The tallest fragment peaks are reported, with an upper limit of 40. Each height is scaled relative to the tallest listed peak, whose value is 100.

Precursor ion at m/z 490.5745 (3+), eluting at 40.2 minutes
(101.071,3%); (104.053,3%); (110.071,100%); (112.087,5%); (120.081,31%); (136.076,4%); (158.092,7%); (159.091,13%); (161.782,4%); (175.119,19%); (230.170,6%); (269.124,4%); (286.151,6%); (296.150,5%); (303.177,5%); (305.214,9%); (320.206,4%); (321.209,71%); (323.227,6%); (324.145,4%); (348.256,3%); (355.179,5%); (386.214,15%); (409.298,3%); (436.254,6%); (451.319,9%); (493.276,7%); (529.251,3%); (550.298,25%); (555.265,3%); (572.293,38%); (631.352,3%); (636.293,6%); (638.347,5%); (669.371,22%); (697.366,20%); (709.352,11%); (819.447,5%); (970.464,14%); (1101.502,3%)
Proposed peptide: [TMTpro]-MGGFHWM[Oxidation]QR
Confidence: very strong
Molecular formula: C59[13C]7H97N17[15N]2O15S2; Mass error: -0.8 ppm; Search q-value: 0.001; Precursor neutral mass: 1468.702 Da; Order not fixed by the main ion series: W6-M7
Peak annotations: Q immonium 101.071; M immonium 104.053; H immonium 110.071; R-NH3 immonium 112.087; F immonium 120.081; y_1-NH3+ 158.092; W immonium 159.091; y_1+ 175.119; y_2-NH3+ 286.151; internal-HW-CO 296.150; y_2+ 303.177; intact tag 305.214; internal-HW 324.145; y_3-CH4SO+ 386.214; b_1+ 436.254; b_2+ 493.276; b_3+ 550.298; y_4-CH4SO+ 572.293; y_4+ 636.293; a_4+ 669.371; b_4+ 697.366; y_5-CH4SO+ 709.352; y_8-CH4SO+ 970.464

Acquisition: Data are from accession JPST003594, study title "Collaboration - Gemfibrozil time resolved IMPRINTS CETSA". Origin (species): Homo sapiens. PC3 cells treated with gemfibrozil or DMSO, heat-challenged at several temperatures, soluble proteins digested, TMT16 labelled and pooled per temperature, fractionated offline, analysed on a Q Exactive. Sample conditions: strain: PC3; fraction: 17. Enzymatic digestion was performed using trypsin. Instrument and fragmentation method: Q Exactive, HCD.